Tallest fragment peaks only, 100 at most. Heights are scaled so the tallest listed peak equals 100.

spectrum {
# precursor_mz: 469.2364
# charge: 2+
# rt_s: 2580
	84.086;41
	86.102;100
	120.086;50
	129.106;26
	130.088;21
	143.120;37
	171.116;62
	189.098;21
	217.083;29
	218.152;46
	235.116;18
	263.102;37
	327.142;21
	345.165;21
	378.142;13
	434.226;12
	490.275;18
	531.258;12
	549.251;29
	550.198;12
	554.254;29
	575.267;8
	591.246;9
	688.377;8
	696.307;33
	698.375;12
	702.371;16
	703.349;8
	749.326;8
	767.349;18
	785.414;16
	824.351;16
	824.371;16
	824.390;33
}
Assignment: IGAFDTDAK, probability 0.99
Chemical formula: C41H64N10O15
Precursor error: +3.2 ppm
Bond coverage: 6 of 8
Residues whose order the peaks leave open: T6-D7, A8-K9
Explained peaks: 218.15 y2, 434.23 y4, 549.25 y5, 696.31 y6, 767.35 y7, 824.37 y8, 171.12 b2, 130.09 y1-NH3, 143.12 a2

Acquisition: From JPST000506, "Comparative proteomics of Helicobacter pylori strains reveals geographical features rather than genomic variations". The proteins had been digested by trypsin.